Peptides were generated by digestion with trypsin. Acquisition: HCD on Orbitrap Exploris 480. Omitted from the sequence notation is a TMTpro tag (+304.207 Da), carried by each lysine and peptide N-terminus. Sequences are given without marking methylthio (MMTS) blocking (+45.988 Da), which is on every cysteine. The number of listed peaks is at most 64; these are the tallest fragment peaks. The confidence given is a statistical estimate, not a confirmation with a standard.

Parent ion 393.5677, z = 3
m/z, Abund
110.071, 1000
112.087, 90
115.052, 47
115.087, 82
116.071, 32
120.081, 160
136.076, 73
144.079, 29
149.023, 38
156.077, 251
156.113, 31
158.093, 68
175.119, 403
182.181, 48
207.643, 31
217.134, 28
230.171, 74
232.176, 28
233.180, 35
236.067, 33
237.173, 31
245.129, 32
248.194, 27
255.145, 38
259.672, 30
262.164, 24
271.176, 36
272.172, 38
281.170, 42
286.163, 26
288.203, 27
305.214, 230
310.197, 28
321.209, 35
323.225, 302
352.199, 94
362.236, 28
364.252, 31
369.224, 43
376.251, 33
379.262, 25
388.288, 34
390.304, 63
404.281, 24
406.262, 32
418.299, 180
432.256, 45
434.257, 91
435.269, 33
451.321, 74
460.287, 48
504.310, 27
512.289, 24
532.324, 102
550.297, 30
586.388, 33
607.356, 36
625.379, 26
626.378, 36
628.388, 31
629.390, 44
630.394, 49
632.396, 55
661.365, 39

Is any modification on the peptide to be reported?
No modification to report.

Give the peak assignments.
175.119 = y(1), 288.203 = y(2), 435.269 = y(3), 532.324 = y(4), 661.365 = y(5), 362.236 = b(1), 259.672 = b(2)++, 158.093 = y(1)-NH3, 271.176 = y(2)-NH3, 112.087 = imm. R-NH3, 120.081 = imm. F, 305.214 = cleaved tag

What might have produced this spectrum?
GREPFIR
How sure: confident, 99%
Not ruled out: none close

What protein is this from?
Homeobox protein cut-like 1 (CUX1, P39880), residues 995 to 1001 (not unique: other genes encoding it, 1).

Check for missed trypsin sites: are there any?
Missed cleavages: 1; C-terminal to R2.